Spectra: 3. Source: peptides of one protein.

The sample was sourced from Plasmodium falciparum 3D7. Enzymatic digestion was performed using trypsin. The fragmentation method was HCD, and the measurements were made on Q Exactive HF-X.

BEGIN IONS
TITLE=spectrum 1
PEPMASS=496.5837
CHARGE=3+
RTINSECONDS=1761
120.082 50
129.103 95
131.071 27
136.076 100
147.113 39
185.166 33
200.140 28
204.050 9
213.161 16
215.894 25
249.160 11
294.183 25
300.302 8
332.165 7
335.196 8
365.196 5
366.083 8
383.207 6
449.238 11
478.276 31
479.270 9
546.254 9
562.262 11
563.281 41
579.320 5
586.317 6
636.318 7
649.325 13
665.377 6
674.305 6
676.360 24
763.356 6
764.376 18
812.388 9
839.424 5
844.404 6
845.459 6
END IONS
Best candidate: IKDEYYINNTSK
Conf.: 99%
Peak annotations:
  147.11 y1
  335.20 y3
  449.24 y4
  563.28 y5
  676.36 y6
  839.42 y7
  649.33 b5
  812.39 b6
  129.10 y1-H2O
  546.25 y5-NH3
  136.08 immonium Y

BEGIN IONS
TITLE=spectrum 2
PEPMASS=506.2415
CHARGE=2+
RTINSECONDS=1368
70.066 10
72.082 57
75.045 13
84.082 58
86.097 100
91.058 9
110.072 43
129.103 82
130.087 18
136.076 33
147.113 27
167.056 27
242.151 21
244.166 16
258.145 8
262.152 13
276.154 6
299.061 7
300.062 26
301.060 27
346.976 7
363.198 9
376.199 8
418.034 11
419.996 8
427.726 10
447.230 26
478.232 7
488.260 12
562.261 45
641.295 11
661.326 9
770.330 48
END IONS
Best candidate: IQEYDTSR
Conf.: 99%
Peak annotations:
  262.15 y2
  363.20 y3
  478.23 y4
  641.30 y5
  770.33 y6
  242.15 b2
  86.10 immonium L/I
  136.08 immonium Y

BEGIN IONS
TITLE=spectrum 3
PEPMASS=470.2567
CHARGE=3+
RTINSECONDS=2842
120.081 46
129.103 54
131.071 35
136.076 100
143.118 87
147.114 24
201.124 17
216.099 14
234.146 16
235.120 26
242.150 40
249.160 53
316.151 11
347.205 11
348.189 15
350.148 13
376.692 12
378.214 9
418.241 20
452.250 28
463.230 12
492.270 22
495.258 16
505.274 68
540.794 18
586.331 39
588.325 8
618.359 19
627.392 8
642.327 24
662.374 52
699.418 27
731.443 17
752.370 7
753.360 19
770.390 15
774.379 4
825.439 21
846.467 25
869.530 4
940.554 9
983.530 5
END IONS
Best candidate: NTIPHDLISAATR
Conf.: 99%
Peak annotations:
  347.21 y3
  418.24 y4
  505.27 y5
  618.36 y6
  731.44 y7
  846.47 y8
  983.53 y9
  492.27 y9++
  540.79 y10++
  216.10 b2
  774.38 b7-NH3
  350.15 internal-PHD
  463.23 internal-IPHD

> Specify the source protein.
Kelch domain-containing protein, putative (PF3D7_1468100, Q8IKF6).